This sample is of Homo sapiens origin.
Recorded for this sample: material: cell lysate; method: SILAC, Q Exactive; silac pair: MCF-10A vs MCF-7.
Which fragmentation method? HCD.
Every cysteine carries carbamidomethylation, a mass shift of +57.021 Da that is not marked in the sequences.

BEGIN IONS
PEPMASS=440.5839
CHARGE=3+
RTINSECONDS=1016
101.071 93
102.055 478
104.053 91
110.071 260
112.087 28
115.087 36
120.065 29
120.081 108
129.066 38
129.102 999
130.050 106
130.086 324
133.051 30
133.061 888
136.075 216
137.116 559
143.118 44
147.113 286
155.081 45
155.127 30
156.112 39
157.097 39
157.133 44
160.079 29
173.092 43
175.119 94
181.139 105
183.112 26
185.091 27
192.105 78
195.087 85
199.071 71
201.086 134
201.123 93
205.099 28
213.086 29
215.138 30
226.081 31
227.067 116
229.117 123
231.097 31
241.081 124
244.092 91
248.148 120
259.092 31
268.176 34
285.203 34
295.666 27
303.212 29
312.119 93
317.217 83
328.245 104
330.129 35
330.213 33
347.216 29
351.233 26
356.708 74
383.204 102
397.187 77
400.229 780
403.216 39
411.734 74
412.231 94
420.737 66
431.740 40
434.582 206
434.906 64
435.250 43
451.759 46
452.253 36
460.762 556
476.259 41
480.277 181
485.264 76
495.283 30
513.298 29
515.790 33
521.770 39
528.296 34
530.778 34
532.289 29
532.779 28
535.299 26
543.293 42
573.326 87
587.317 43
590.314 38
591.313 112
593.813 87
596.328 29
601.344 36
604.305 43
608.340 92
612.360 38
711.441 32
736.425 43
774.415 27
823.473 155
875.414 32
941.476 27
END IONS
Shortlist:
  KRDPSKQYGLK (0.99)
Modified residues: none
Precursor error: -4.4 ppm
Share of listed intensity explained: 47%
Cleavages seen: 10 of 10
Source protein: Proliferation-associated protein 2G4 (PA2G4, Q9UQ80)
Location: 248-258
Annotation: 129.102 = y1-H2O; 400.229 = b3; 460.762 = y8++; 130.086 = y1-NH3; 147.113 = y1; 136.075 = Y immonium; 434.582 = precursor-H2O+++; 480.277 = y4; 823.473 = y7; 591.313 = y5-NH3; 383.204 = b3-NH3; 412.231 = y7++; 101.071 = Q immonium; 608.340 = y5; 317.217 = y3; 192.105 = b3-NH3++; 356.708 = b6++; 411.734 = b7-H2O++; 420.737 = b7++; 434.906 = precursor-NH3+++; 451.759 = y8-H2O++; 604.305 = int PSKQY; 587.317 = b10++; 736.425 = y6; 521.770 = b9-H2O++; 452.253 = y8-NH3++; 285.203 = b2; 530.778 = b9++; 268.176 = b2-NH3; 596.328 = y10++; 112.087 = R-NH3 immonium